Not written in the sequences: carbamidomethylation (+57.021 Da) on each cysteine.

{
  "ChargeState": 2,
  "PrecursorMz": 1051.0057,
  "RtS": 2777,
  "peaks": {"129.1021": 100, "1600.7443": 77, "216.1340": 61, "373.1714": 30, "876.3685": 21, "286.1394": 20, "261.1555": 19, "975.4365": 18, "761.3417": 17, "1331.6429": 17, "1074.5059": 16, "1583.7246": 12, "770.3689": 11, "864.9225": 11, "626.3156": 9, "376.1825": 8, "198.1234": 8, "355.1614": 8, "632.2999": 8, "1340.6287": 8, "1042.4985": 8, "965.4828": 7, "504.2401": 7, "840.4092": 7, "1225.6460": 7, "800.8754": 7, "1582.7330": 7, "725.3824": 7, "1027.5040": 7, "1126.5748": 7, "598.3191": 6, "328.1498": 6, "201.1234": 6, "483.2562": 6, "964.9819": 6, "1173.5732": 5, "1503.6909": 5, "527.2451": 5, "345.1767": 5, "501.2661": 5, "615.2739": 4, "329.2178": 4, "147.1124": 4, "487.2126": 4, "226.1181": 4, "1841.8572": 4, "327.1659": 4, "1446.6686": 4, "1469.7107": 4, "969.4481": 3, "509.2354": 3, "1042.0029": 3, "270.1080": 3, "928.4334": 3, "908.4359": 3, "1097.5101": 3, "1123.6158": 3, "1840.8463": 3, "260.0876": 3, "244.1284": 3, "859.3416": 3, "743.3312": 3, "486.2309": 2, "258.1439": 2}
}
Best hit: GDLSKPGDGTVVVDEQQDNK - 99%
Monoisotopic mass: 2099.9971 Da
Error: -0.1 ppm
Bond coverage: 17 of 19
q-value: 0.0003
Protein: Sodium/potassium/calcium exchanger 1 (SLC24A1, Q28139)
Residues: 620-639
Taxon: Bos taurus
Specificity: one end was not made by the enzyme
Residues whose order the peaks leave open: G1-D2, G9-T10
Ions assigned: 147.1124 is y1 +K, 261.1555 is y2 +N, 376.1825 is y3 +D, 504.2401 is y4 +Q, 632.2999 is y5 +Q, 761.3417 is y6 +E, 876.3685 is y7 +D, 975.4365 is y8 +V, 1074.5059 is y9 +V, 1173.5732 is y10 +V, 1331.6429 is y12 +GT, 1446.6686 is y13 +D, 1503.6909 is y14 +G, 1600.7443 is y15 +P, 800.8754 is y15++, 864.9225 is y16++ +K, 908.4359 is y17++ +S, 964.9819 is y18++ +L, 286.1394 is b3 +GDL, 373.1714 is b4 +S, 501.2661 is b5 +K, 598.3191 is b6 +P, 770.3689 is b8 +GD, 928.4334 is b10 +GT, 1027.5040 is b11 +V, 1126.5748 is b12 +V, 1225.6460 is b13 +V, 1469.7107 is b15 +DE, 1840.8463 is b18 +QQD, 129.1021 is y1-H2O, 244.1284 is y2-NH3, 486.2309 is y4-H2O, 487.2126 is y4-NH3, 615.2739 is y5-NH3, 743.3312 is y6-H2O, 859.3416 is y7-NH3, 1582.7330 is y15-H2O, 1583.7246 is y15-NH3, 355.1614 is b4-H2O, 483.2562 is b5-H2O, 969.4481 is b19-NH3++, 258.1439 is a3, 345.1767 is a4, 1042.0029 is parent-H2O++, 1042.4985 is parent-NH3++, 198.1234 is internal SK-H2O, 201.1234 is internal LS, 216.1340 is internal SK, 270.1080 is internal PGD, 329.2178 is internal LSK, 527.2451 is internal PGDGTV, 965.4828 is y18++ M+1, 1841.8572 is b18 M+1

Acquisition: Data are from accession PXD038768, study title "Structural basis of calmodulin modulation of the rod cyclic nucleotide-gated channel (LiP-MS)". Species sampled: Bos taurus. The digestion used trypsin. The measurements used Orbitrap Exploris 480 as the mass spectrometer and HCD for fragmentation.